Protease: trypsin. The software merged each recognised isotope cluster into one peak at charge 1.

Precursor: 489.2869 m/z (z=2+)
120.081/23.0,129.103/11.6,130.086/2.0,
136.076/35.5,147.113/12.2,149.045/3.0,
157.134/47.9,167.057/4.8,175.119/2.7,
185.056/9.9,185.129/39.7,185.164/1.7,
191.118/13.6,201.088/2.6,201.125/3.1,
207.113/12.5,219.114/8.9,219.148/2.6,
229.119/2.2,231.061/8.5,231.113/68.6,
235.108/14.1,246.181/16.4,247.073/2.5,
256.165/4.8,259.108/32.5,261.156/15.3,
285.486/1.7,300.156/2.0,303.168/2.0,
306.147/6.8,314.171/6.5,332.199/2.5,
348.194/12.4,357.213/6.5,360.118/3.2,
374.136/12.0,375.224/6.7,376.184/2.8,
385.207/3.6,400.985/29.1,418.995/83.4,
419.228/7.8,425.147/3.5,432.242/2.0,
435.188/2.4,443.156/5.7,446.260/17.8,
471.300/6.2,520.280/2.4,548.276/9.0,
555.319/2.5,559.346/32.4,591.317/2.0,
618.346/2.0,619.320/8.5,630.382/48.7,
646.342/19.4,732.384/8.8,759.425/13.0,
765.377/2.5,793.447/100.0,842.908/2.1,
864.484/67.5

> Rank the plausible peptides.
IAYALAEVK, 99%

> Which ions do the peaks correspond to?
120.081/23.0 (none),129.103/11.6 (y1-H2O),130.086/2.0 (y1-NH3),
136.076/35.5 (imm Y),147.113/12.2 (y1),149.045/3.0 (none),
157.134/47.9 (a2),167.057/4.8 (none),175.119/2.7 (none),
185.056/9.9 (none),185.129/39.7 (b2),185.164/1.7 (none),
191.118/13.6 (none),201.088/2.6 (internal AE),201.125/3.1 (internal EV-CO),
207.113/12.5 (internal AY-CO),219.114/8.9 (none),219.148/2.6 (none),
229.119/2.2 (internal EV),231.061/8.5 (none),231.113/68.6 (none),
235.108/14.1 (internal AY),246.181/16.4 (y2),247.073/2.5 (none),
256.165/4.8 (internal ALA),259.108/32.5 (none),261.156/15.3 (none),
285.486/1.7 (none),300.156/2.0 (internal AEV),303.168/2.0 (none),
306.147/6.8 (internal AYA),314.171/6.5 (internal LAE),332.199/2.5 (none),
348.194/12.4 (b3),357.213/6.5 (y3-H2O),360.118/3.2 (none),
374.136/12.0 (none),375.224/6.7 (y3),376.184/2.8 (none),
385.207/3.6 (internal ALAE),400.985/29.1 (none),418.995/83.4 (none),
419.228/7.8 (b4),425.147/3.5 (none),432.242/2.0 (none),
435.188/2.4 (none),443.156/5.7 (none),446.260/17.8 (y4),
471.300/6.2 (none),520.280/2.4 (none),548.276/9.0 (none),
555.319/2.5 (none),559.346/32.4 (y5),591.317/2.0 (none),
618.346/2.0 (none),619.320/8.5 (none),630.382/48.7 (y6),
646.342/19.4 (none),732.384/8.8 (none),759.425/13.0 (none),
765.377/2.5 (none),793.447/100.0 (y7),842.908/2.1 (none),
864.484/67.5 (y8)